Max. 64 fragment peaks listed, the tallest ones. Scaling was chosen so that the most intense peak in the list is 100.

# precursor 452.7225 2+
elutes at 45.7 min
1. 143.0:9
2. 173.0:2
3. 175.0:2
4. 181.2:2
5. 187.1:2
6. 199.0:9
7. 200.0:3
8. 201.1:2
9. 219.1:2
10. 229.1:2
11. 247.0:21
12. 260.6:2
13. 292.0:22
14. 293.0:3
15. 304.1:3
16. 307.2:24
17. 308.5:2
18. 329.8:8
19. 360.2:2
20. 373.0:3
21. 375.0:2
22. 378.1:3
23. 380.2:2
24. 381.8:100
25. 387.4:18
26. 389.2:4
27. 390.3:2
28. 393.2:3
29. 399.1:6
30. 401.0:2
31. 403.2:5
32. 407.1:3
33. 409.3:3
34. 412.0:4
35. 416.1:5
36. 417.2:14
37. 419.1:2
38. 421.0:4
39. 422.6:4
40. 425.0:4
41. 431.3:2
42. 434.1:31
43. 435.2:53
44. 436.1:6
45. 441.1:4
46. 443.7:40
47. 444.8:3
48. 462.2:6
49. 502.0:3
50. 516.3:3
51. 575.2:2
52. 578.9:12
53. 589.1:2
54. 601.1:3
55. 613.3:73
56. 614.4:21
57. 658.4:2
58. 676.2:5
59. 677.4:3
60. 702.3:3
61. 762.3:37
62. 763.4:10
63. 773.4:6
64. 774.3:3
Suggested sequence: AAC[+45.9877]PIVER
Confidence: confident, 99%
Molecular formula: C37H65N11O11S2 | Theoretical neutral mass: 903.4306 Da | Mass error: -0.2 ppm | Explained intensity: 57% | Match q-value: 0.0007 | Neutral mass: 903.430 Da | Residues whose order the peaks leave open: none
Ions assigned: 381.8 = y6++, 613.3 = y5+, 443.7 = precursor-H2O++, 762.3 = y6+, 307.2 = y5++, 292.0 = b3+, 614.4 = y5+ M+1, 417.2 = y7++, 763.4 = y6+ M+1, 143.0 = b2+, 403.2 = y3+, 389.2 = b4+, 304.1 = y2+, 702.3 = a7+, 516.3 = y4+, 175.0 = y1+

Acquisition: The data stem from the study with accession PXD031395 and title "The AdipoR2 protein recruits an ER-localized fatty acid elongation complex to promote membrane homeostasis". Species in the dataset: Caenorhabditis elegans and Homo sapiens. Sample conditions: material: whole worms; genotype: HA::PAQR-2 (endogenous tag); extract: anti-HA immunoprecipitate; method: Orbitrap Fusion, CID ion trap. Digestion of the proteins employed trypsin. Note that fragmentation was by CID. Fragment m/z values are accurate only to about 0.5.